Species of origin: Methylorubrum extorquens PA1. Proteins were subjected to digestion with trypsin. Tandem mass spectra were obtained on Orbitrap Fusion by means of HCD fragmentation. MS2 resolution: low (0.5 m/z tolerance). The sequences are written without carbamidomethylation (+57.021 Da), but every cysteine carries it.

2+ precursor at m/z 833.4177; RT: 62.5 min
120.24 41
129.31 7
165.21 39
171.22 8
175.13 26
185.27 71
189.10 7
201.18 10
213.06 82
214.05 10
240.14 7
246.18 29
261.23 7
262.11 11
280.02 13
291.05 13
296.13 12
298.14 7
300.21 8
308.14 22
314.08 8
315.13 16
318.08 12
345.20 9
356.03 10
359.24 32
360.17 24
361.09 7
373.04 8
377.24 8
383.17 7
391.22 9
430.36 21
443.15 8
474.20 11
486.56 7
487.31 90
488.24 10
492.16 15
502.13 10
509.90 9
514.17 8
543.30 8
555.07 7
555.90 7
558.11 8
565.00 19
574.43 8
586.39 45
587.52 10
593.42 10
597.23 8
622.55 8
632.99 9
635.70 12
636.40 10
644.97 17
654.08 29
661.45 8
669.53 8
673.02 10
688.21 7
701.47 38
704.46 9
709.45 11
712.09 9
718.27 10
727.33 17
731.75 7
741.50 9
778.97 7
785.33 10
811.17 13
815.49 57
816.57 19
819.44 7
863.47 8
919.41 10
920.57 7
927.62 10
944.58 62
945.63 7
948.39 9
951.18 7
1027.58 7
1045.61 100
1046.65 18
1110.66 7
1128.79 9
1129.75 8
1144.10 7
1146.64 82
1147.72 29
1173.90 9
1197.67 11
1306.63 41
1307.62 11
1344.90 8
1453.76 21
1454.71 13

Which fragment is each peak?
120.24 [imm(F)], 175.13 [y1], 185.27 [a2], 213.06 [b2], 246.18 [y2], 359.24 [y3], 430.36 [y4], 487.31 [y5], 488.24 [y5 isotope], 586.39 [y6], 587.52 [y6 isotope], 593.42 [a5], 654.08 [y12²⁺], 701.47 [y7], 704.46 [b6-H2O], 727.33 [y13²⁺], 815.49 [y8], 816.57 [y8 isotope], 944.58 [y9], 945.63 [y9 isotope], 948.39 [b8-NH3], 1027.58 [y10-H2O], 1045.61 [y10], 1046.65 [y10 isotope], 1146.64 [y11], 1147.72 [y11 isotope], 1306.63 [y12], 1453.76 [y13], 1454.71 [y13 isotope]

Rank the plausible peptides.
{"VLFCTTENDVGAIAR": 0.99}